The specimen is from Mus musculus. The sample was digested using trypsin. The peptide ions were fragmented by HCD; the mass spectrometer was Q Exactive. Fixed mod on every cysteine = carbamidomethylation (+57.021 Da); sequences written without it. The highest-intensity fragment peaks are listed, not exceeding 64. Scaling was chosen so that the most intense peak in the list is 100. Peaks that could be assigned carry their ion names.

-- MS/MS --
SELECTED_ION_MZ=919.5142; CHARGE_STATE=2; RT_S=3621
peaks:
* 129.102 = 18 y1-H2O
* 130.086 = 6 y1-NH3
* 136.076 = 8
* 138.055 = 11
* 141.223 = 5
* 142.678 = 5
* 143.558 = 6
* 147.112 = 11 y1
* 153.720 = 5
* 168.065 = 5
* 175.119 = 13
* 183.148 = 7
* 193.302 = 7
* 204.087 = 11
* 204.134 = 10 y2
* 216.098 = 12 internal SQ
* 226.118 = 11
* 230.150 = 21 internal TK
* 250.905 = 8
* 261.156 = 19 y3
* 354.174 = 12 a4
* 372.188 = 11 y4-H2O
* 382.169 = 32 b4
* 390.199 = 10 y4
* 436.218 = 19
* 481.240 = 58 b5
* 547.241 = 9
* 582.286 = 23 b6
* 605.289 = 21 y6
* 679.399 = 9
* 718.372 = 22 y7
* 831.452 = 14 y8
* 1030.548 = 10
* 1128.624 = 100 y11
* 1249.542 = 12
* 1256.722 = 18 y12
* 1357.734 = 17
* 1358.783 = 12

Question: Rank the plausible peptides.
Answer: (-17.03)-QVGNVTKPTVIISQEGGK
How sure: 99%

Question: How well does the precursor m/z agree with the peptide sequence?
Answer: The computed m/z is 919.5045; the error is therefore +10.5 ppm.

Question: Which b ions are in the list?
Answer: b4, b5 and b6.

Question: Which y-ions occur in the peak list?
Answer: y1, y2, y3, y4, y6, y7, y8, y11 and y12.